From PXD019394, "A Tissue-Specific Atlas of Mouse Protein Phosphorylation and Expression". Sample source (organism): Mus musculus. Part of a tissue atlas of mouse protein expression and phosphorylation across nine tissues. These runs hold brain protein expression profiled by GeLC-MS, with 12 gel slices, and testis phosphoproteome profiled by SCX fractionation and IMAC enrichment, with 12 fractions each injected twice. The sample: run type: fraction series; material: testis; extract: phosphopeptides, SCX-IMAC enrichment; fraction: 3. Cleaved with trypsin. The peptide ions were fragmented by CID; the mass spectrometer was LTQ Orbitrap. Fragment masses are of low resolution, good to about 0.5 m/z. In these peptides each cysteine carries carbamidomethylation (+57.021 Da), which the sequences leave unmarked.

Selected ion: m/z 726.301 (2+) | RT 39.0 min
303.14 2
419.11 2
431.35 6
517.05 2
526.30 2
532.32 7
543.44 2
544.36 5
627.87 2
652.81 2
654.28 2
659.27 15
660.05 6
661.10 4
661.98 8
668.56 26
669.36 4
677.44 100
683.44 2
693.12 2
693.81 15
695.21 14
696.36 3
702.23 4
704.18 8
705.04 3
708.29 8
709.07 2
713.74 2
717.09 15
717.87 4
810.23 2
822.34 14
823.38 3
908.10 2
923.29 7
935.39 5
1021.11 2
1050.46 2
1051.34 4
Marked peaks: precursor-H3PO4²⁺ 677.44, y5 659.27, precursor-H2O²⁺ 717.09, b6-H3PO4 695.21, y6 822.34, b8-H3PO4 923.29, y7 935.39, y4 544.36, b9-H3PO4 1051.34, b6-H3PO4 13C 696.36, y6 13C 823.38, b7 908.10, y2 303.14, y8 1050.46, b7-H3PO4 810.23, y4-H2O 526.30, b4-H3PO4 419.11, b4 517.05
Best candidate: S[Phospho]M[Oxidation]SDLYDLQQR (80%) / SM[Oxidation]S[Phospho]DLYDLQQR (20%)
These differ only in where the modification sits.
Protein: Solute carrier family 45 member 4 (Slc45a4, Q0P5V9)
Protein positions: 472-482
Species: Mus musculus